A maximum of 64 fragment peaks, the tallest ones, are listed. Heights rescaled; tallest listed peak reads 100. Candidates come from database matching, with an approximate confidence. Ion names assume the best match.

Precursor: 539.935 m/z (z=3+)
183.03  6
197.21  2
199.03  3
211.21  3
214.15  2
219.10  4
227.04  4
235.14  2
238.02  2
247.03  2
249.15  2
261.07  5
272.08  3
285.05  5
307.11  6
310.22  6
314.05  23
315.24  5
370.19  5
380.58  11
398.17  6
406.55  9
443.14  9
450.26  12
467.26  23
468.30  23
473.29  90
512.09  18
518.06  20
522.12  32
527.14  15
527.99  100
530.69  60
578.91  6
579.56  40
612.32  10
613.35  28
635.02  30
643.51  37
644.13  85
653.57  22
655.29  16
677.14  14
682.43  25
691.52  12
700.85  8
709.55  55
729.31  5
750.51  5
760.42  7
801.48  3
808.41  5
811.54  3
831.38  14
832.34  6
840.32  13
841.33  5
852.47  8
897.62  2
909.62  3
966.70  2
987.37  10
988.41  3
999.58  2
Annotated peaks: 183.03 [b2-H2O] | 314.05 [b3-H2O] | 380.58 [y6^2+ or y9-H2O^3+] | 443.14 [b4-H2O] | 450.26 [y4] | 473.29 [y11^3+] | 579.56 [y9^2+] | 613.35 [y5] | 635.02 [b10^2+ or y10-H2O^2+] | 644.13 [y10^2+] | 700.85 [y11-NH3^2+ or y11-H2O^2+] | 709.55 [y11^2+] | 760.42 [y6] | 840.32 [b7-H2O] | 841.33 [b7-H2O isotope] | 987.37 [b8-H2O] | 988.41 [b8-H2O isotope]
Assignment: EAMEHPYFYTVVK[Label:2H(4)]
Match confidence: 0.98
Other possibilities: none close
Modifications: a SILAC label on K13 | Share of listed intensity explained: 44% | Cleavages seen: 6 of 12

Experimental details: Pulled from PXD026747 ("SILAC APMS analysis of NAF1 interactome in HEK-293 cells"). Species of origin: Homo sapiens. Conditions of this sample: strain: Flp-In T-REx 293; material: cells; time: 3 h induction. enzyme=trypsin. Recorded on LTQ Orbitrap Elite. Fragment tolerance: 0.5 m/z.